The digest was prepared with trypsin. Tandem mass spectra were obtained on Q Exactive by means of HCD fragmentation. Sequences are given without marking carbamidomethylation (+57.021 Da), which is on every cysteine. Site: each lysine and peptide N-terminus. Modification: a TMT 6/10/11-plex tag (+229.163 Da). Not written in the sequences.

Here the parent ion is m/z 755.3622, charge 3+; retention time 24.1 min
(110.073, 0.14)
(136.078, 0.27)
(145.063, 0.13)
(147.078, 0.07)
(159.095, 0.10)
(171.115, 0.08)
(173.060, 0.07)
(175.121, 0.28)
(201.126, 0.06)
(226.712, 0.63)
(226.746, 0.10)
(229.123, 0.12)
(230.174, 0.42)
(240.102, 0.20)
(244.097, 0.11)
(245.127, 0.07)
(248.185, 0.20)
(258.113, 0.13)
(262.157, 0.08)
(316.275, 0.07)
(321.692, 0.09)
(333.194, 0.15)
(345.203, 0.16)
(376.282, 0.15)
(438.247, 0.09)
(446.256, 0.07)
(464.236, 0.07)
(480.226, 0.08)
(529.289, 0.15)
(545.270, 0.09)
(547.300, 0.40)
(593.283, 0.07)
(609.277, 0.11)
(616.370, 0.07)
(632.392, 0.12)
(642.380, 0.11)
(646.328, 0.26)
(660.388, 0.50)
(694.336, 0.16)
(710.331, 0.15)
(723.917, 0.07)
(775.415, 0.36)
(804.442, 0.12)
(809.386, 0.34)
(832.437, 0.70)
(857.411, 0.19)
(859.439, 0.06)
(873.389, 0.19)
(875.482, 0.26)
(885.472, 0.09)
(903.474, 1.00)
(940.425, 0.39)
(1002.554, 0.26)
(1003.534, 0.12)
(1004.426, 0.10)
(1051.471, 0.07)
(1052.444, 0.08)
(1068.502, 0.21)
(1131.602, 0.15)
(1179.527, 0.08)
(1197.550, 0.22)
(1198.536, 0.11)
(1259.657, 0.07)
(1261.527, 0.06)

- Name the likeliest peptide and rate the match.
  {"DTTLNGGVEQM[+15.9949]YTEM[+15.9949]ASR": "99%"}

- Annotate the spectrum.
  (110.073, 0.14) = ?
(136.078, 0.27) = imm Y
(145.063, 0.13) = ?
(147.078, 0.07) = ?
(159.095, 0.10) = ?
(171.115, 0.08) = ?
(173.060, 0.07) = ?
(175.121, 0.28) = y1
(201.126, 0.06) = ?
(226.712, 0.63) = ?
(226.746, 0.10) = ?
(229.123, 0.12) = ?
(230.174, 0.42) = tag ion
(240.102, 0.20) = ?
(244.097, 0.11) = ?
(245.127, 0.07) = y2-NH3
(248.185, 0.20) = ?
(258.113, 0.13) = ?
(262.157, 0.08) = y2
(316.275, 0.07) = ?
(321.692, 0.09) = ?
(333.194, 0.15) = y3
(345.203, 0.16) = b1
(376.282, 0.15) = ?
(438.247, 0.09) = ?
(446.256, 0.07) = b2
(464.236, 0.07) = ?
(480.226, 0.08) = y4
(529.289, 0.15) = b3-H2O
(545.270, 0.09) = y5-CH4SO
(547.300, 0.40) = b3
(593.283, 0.07) = ?
(609.277, 0.11) = y5
(616.370, 0.07) = ?
(632.392, 0.12) = a4
(642.380, 0.11) = b4-H2O
(646.328, 0.26) = y6-CH4SO
(660.388, 0.50) = b4
(694.336, 0.16) = ?
(710.331, 0.15) = y6
(723.917, 0.07) = ?
(775.415, 0.36) = ?
(804.442, 0.12) = ?
(809.386, 0.34) = y7-CH4SO
(832.437, 0.70) = ?
(857.411, 0.19) = ?
(859.439, 0.06) = ?
(873.389, 0.19) = y7
(875.482, 0.26) = ?
(885.472, 0.09) = ?
(903.474, 1.00) = ?
(940.425, 0.39) = ?
(1002.554, 0.26) = ?
(1003.534, 0.12) = ?
(1004.426, 0.10) = ?
(1051.471, 0.07) = ?
(1052.444, 0.08) = ?
(1068.502, 0.21) = ?
(1131.602, 0.15) = ?
(1179.527, 0.08) = ?
(1197.550, 0.22) = ?
(1198.536, 0.11) = ?
(1259.657, 0.07) = ?
(1261.527, 0.06) = ?

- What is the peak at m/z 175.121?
  m/z: 175.121 | Ion: y1 | Description: the last residue (R), charge 1+

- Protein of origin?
  Large ribosomal subunit protein eL20x (RPL18AC, Q9LUD4), residues 98 to 115; number of other genes with the same peptide: 2.

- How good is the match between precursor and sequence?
  The error is +15.4 ppm relative to the theoretical m/z of 755.3506.